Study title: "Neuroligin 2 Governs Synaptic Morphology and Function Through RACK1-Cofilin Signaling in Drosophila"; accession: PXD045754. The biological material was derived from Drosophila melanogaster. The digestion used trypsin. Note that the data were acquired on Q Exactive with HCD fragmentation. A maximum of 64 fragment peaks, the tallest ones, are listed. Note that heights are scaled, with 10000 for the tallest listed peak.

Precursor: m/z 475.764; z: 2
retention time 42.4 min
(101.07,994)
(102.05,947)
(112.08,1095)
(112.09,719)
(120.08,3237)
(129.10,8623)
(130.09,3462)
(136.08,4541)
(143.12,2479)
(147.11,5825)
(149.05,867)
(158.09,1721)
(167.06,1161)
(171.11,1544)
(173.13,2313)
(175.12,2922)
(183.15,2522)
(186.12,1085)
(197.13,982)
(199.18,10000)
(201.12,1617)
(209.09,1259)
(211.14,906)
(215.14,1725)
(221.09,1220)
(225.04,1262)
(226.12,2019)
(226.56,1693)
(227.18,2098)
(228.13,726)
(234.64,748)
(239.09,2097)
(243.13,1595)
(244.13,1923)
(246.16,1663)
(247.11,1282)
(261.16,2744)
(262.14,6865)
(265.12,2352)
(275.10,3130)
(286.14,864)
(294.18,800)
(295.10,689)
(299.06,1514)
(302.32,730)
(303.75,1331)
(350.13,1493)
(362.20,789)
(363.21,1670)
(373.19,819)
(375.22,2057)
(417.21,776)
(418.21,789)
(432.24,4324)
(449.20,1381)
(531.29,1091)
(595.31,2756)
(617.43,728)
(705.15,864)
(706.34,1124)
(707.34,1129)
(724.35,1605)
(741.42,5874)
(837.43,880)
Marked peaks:
147.11	y1
262.14	y2
375.22	y3
432.24	y4
595.31	y5
724.35	y6
837.43	y7
227.18	b2
129.10	y1-H2O
130.09	y1-NH3
244.13	y2-H2O
706.34	y6-H2O
199.18	a2
286.14	int. GLD
350.13	int. EYG
449.20	int. YGLD
102.05	immonium E
136.08	immonium Y
Possible peptides: {"LLEYGLDK": "confident"}
Mods: none
Calculated mass: 949.5120 Da
Backbone bonds with an ion: 7 of 7
Measured neutral mass: 949.513 Da
Order not fixed by the main ion series: none